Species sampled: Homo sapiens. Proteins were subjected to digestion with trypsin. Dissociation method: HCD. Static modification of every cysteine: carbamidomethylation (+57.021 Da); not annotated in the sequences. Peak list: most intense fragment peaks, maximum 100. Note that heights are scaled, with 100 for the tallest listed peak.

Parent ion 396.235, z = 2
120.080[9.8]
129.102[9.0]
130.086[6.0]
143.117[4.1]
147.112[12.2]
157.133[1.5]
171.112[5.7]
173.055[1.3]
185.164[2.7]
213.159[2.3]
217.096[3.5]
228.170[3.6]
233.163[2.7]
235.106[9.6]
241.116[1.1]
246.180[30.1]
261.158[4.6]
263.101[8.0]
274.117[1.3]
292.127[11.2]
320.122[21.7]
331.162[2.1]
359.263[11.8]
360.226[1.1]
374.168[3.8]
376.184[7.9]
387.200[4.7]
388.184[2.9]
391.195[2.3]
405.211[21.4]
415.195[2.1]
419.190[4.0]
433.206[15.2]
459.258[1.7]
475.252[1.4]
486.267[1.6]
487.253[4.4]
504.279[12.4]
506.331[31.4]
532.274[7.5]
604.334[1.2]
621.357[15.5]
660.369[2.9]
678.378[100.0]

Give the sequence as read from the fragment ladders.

Neutral precursor mass: 790.455 Da, from m/z 396.235 at charge 2+.

y series (read from the C-terminus; start 19.018, water plus a proton):
y1 147.112: +128.094 = K
y2 246.180: +99.068 = V
y3 359.263: +113.083 = L/I
y4 506.331: +147.068 = F
y5 621.357: +115.026 = possibly D
y6 678.378: +57.021 = G
End of the y ladder to MH+: 113.08 = L/I

b ladder (N-terminus first), start = proton (1.007):
b2 171.112: +170.105 = a gap that may be A + V, or G + L/I (this step gives no order)
b4 433.206: +262.094 = a gap that may be D + F, or M + M (this step gives no order)
Beyond the last b ion, up to the whole peptide (MH+, less water): 340.25 = a stretch that the mass alone does not identify

Partial sequence: LG[gap 115.026]FLVK. Read L as L or I.

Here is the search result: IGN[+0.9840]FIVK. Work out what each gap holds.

N[+0.9840] weighs 115.027, for the gap of 115.026.
Calculated mass 790.459 Da; observed 790.455 Da.

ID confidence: 0.99
Peak labels: 147.11 y1; 246.18 y2; 359.26 y3; 506.33 y4; 621.36 y5; 678.38 y6; 171.11 b2; 433.21 b4; 129.10 y1-18; 130.09 y1-17; 228.17 y2-18; 604.33 y5-17; 415.20 b4-18; 143.12 a2; 405.21 a4; 173.06 int GN[+0.9840]; 185.16 int IV-28; 213.16 int IV; 233.16 int FI-28; 235.11 int N[+0.9840]F-28; 261.16 int FI; 263.10 int N[+0.9840]F; 320.12 int GN[+0.9840]F; 360.23 int FIV; 376.18 int N[+0.9840]FI; 475.25 int N[+0.9840]FIV; 120.08 F immonium